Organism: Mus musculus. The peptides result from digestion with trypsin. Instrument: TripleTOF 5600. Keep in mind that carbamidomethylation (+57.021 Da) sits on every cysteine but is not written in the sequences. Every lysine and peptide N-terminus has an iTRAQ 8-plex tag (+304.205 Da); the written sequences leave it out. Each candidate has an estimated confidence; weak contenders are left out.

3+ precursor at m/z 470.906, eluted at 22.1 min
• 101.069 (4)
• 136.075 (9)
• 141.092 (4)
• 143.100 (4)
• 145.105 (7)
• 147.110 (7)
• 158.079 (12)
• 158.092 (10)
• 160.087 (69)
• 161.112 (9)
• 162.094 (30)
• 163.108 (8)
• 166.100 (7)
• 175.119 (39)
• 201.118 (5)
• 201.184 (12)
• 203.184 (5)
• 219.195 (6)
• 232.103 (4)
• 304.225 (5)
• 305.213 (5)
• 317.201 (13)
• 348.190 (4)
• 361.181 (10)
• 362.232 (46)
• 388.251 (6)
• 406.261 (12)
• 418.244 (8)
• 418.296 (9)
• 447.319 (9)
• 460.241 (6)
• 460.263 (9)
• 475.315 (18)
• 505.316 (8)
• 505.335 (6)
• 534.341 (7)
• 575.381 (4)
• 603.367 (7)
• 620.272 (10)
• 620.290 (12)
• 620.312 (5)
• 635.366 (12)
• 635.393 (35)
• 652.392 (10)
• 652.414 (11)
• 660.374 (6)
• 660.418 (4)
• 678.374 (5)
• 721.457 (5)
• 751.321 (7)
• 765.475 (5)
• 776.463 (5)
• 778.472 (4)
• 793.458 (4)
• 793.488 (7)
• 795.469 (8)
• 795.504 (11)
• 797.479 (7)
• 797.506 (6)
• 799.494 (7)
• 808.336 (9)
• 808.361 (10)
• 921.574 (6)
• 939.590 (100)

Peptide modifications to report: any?
Modifications to report: none.

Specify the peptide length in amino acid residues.
Its length is 10 residues.

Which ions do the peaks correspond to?
175.12 (y1 +R), 361.18 (y3 +GE), 460.24 (y4 +V), 620.29 (y5 +C), 751.32 (y6 +M), 808.34 (y7 +G), 362.23 (b1 +G), 475.32 (b2 +L), 603.37 (b3 +Q), 158.09 (y1-NH3), 447.32 (a2), 575.38 (a3), 101.07 (Q immonium), 305.21 (tag ion)

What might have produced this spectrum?
GLQGMCVGER
Probability: 0.99

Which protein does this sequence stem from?
Peptidyl-prolyl cis-trans isomerase FKBP10 (Fkbp10, Q61576), residues 441 to 450.

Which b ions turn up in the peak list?
b1, b2 and b3.

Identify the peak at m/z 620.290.
Peak m/z 620.290 -> y5: the last 5 residues (CVGER), charge 1+.

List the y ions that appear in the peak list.
y1, y3, y4, y5, y6 and y7.